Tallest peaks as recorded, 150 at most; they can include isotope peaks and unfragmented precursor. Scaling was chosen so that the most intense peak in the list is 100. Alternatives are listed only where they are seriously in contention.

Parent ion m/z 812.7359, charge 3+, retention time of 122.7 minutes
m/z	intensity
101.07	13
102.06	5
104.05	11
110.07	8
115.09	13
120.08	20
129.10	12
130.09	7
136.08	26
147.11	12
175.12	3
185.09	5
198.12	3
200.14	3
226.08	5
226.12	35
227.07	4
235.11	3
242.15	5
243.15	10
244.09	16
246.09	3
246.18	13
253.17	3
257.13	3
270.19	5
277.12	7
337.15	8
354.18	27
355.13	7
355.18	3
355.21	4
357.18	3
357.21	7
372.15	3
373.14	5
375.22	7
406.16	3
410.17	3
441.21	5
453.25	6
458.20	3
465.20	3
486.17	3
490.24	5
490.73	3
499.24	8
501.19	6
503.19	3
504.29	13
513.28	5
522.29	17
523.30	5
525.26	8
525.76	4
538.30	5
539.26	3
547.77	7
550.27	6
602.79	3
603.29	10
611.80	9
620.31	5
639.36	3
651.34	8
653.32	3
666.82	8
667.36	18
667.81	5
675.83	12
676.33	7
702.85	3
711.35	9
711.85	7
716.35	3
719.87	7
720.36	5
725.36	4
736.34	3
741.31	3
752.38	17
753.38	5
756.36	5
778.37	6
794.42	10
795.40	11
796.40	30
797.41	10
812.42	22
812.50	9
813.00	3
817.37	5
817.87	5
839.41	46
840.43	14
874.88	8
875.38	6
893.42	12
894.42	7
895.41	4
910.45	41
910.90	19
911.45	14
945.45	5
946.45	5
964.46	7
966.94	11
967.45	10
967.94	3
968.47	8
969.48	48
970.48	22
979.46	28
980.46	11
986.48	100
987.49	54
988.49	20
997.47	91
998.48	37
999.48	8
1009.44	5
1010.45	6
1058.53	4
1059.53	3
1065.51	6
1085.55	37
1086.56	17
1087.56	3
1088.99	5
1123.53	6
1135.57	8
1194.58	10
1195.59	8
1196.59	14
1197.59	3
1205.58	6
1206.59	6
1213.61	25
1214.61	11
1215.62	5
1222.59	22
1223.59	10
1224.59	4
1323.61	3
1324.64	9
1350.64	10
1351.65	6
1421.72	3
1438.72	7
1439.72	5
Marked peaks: y(1) +K = 147.11; y(2) +V = 246.18; y(3) +E = 375.22; y(4) +F = 522.29; y(5) +E = 651.34; y(6) +T = 752.38; y(7) +S = 839.41; y(8) +F = 986.48; y(9) +V = 1085.55; y(10) +Q = 1213.61; y(12) +PQ = 1438.72; y(12)^2+ = 719.87; b(2) +IR = 270.19; b(4) +AY = 504.29; b(6) +YE = 796.40; b(7) +N = 910.45; b(8) +S = 997.47; b(8)^2+ = 499.24; b(9)^2+ +P = 547.77; b(10) +Q = 1222.59; b(10)^2+ = 611.80; b(11) +Q = 1350.64; b(11)^2+ = 675.83; b(12)^2+ +V = 725.36; y(1)-H2O = 129.10; y(1)-NH3 = 130.09; y(3)-H2O = 357.21; y(8)-H2O = 968.47; y(10)-NH3 = 1196.59; y(11)-NH3 = 1324.64; y(12)-NH3^2+ = 711.35; b(2)-NH3 = 253.17; b(7)-NH3 = 893.42; b(8)-H2O = 979.46; b(8)-H2O^2+ = 490.24; b(9)-NH3^2+ = 539.26; b(10)-H2O^2+ = 602.79; b(10)-NH3^2+ = 603.29; b(11)-H2O^2+ = 666.82; b(12)-H2O^2+ = 716.35; a(8) = 969.48; internal-SP = 185.09; internal-PQ-CO = 198.12; internal-EN-H2O = 226.08; internal-PQ = 226.12; internal-AY = 235.11; internal-EN = 244.09; internal-QQ = 257.13; internal-EF = 277.12; internal-PQQ = 354.18; internal-EFE = 406.16; internal-SPQQ = 441.21; internal-PQQV = 453.25; internal-FSTE = 465.20; Imm-Q = 101.07; Imm-E = 102.06; Imm-F = 120.08; Imm-Y = 136.08; internal-PQQ isotope = 355.18; b(8)-H2O^2+ isotope = 490.73; y(4) isotope = 523.30; b(11)^2+ isotope = 676.33; y(12)-NH3^2+ isotope = 711.85; y(12)^2+ isotope = 720.36; y(6) isotope = 753.38; b(6) isotope = 797.41; y(7) isotope = 840.43; b(7)-NH3 isotope = 894.42; b(7) isotope = 911.45; a(8) isotope = 970.48; b(8)-H2O isotope = 980.46; y(8) isotope = 987.49; y(8) 2nd isotope = 988.49; b(8) isotope = 998.48; b(8) 2nd isotope = 999.48; y(9) isotope = 1086.56; y(9) 2nd isotope = 1087.56; y(10)-NH3 isotope = 1197.59; y(10) isotope = 1214.61; y(10) 2nd isotope = 1215.62; b(10) isotope = 1223.59; b(10) 2nd isotope = 1224.59; b(11) isotope = 1351.65; y(12) isotope = 1439.72
Likeliest peptide: IRAYYENSPQQVFSTEFEVK isolated at M+1 90%
Intensity explained: 75% | Cleavages seen: 16 of 19 | Protein match: Complement C3 (C3, P01024) | Organism: Homo sapiens | Precursor neutral mass: 2435.186 Da (M+1 peak) | Stretches of unproven order: I1-R2, A3-Y4, Y5-E6

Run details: Species sampled: Homo sapiens. Proteins were digested with trypsin. Which fragmentation method? HCD.